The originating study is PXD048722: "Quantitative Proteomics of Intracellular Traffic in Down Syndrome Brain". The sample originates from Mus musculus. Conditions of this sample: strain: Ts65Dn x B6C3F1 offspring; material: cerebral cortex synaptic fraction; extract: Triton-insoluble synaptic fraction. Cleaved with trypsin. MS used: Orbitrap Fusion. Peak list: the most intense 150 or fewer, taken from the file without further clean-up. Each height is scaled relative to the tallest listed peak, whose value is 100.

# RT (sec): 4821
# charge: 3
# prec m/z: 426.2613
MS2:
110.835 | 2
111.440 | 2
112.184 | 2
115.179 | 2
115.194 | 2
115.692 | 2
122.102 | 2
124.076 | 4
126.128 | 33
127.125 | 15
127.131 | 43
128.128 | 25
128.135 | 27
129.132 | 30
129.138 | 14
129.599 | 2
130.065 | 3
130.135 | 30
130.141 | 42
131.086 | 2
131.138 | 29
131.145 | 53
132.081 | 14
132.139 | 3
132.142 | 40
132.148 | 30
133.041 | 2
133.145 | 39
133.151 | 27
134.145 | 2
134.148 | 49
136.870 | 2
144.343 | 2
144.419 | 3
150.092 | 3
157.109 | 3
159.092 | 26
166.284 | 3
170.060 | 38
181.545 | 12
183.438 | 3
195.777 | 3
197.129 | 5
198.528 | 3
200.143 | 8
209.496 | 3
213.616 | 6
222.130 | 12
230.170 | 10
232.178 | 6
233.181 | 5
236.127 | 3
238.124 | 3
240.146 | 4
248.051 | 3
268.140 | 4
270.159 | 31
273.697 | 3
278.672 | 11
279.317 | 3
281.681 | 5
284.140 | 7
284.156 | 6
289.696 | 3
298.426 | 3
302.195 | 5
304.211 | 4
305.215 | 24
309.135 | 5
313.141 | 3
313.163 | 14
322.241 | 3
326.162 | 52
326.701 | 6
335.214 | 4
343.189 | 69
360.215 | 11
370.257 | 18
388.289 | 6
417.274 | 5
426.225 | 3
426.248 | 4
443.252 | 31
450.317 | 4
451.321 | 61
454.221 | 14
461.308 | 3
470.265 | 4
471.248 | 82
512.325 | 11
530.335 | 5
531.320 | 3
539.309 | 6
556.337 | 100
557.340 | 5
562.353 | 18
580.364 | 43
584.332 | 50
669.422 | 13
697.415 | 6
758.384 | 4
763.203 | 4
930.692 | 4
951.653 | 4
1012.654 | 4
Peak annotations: 556.34 [a4]; 471.25 [b3]; 343.19 [b2]; 451.32 [y1]; 131.15 [reporter]; 326.16 [b2-17]; 584.33 [b4]; 134.15 [reporter]; 580.36 [y2]; 127.13 [reporter]; 130.14 [reporter]; 132.14 [reporter]; 133.15 [reporter]; 126.13 [reporter]; 443.25 [a3]; 132.15 [reporter]; 130.14 [reporter]; 129.13 [reporter]; 131.14 [reporter]; 128.14 [reporter]; 133.15 [reporter]; 159.09 [Imm-W]; 128.13 [reporter]; 305.22 [whole tag]; 562.35 [y2-18]; 127.13 [reporter]; 454.22 [b3-17]; 129.14 [reporter]; 669.42 [a5]; 284.16 [b4-17(2+)]; 697.42 [b5]; 557.34 [a4+i]; 281.68 [y2-18(2+)]; 236.13 [b3(2+)]; 132.14 [reporter]; 134.15 [reporter]
Candidate: WRQLIEK[+304.2071] - high, 95%
Molecular formula: C53[13C]7H98N14[15N]2O14
Share of listed intensity explained: 74%
Species: Mus musculus
Residues the ladder does not order: W1-R2